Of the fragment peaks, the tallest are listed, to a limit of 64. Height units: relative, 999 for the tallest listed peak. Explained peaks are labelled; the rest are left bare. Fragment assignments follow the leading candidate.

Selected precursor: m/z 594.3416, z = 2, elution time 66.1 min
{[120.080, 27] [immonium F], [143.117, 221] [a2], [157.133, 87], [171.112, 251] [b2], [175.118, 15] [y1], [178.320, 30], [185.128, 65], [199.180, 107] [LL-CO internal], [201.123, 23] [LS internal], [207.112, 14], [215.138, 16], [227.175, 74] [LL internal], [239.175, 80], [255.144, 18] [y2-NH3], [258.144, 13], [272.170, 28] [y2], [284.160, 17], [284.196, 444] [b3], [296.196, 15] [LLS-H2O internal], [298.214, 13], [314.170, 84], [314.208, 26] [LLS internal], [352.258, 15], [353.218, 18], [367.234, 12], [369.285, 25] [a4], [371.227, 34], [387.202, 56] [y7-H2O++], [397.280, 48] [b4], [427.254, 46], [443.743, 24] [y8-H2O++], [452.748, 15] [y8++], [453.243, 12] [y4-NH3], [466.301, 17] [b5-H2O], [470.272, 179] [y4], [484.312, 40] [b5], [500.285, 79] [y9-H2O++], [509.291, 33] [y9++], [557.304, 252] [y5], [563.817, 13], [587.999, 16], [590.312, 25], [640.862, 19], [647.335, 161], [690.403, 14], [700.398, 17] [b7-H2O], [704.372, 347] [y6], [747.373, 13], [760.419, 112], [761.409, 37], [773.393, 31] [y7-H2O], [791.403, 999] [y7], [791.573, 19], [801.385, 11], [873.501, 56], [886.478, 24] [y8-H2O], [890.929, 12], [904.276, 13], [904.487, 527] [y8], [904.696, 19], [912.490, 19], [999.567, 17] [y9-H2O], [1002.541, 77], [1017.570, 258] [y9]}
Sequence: AVLLSFSPTPR
Confidence in the match: confident
Mods: none
Precursor error: -2.0 ppm
Order not shown by the fragments: A1-V2, P8-T9
Likely also present: AIEILGGELGSK/2 at m/z 593.84, with b2 (185.128), b3 (314.170), b4 (427.254), y6 (590.312), y7 (647.335), y8 (760.419), y9 (873.501), y10 (1002.541)

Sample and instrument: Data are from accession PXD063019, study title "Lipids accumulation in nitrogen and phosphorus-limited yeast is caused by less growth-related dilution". Organisms in this study: Yarrowia lipolytica and Rhodotorula toruloides. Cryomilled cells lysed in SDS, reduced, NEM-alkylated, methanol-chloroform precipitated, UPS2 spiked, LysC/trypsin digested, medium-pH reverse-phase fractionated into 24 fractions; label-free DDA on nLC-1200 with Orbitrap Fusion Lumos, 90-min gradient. Recorded for this sample: strain: IFO0880; material: cells; method: label-free data-dependent acquisition, Orbitrap Fusion Lumos. The sample was digested using trypsin. The technique used to fragment the peptides was HCD.